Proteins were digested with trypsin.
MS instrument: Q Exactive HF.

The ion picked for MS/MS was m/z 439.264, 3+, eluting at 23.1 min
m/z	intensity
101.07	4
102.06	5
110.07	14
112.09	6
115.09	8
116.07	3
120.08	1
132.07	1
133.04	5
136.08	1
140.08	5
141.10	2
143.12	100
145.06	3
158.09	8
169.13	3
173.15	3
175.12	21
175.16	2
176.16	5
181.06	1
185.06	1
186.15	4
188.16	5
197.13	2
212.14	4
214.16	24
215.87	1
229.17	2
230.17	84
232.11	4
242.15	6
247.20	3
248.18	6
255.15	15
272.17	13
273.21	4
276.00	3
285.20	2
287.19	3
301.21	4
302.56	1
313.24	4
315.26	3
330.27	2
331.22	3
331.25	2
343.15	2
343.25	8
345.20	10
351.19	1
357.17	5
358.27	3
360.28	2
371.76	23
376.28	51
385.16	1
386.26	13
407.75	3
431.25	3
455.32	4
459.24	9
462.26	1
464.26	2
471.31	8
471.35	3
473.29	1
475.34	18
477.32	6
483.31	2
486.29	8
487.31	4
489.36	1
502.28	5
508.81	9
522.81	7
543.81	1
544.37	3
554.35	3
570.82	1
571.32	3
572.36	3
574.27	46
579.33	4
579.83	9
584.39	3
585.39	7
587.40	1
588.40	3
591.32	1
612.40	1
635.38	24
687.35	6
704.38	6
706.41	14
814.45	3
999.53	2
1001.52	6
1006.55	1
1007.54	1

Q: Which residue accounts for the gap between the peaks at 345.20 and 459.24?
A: Gap: 114.04 | Match: asparagine (N) | Residue mass: 114.04

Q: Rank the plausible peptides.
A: (tmt)-DNDIK(tmt)PR
Probability correct: 99%
Could also be: none

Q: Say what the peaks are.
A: 112.09 immonium R-NH3, 158.09 y1-NH3, 175.12 y1, 230.17 tag ion, 255.15 y2-NH3, 272.17 y2, 345.20 b1, 371.76 y4++, 431.25 a2, 459.24 b2, 486.29 y6++, 522.81 b5++, 574.27 b3, 612.40 y3-NH3, 687.35 b4

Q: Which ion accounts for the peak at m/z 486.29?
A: The peak at m/z 486.29 is assigned to y6++, which represents the last 6 residues (NDIKPR), charge 2+.

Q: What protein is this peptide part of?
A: Ubiquitin carboxyl-terminal hydrolase 13 (Usp13, Q5BKP2), residues 305 to 311.

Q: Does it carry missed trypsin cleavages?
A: No, none.

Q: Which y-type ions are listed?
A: y1, y2, y4 and y6.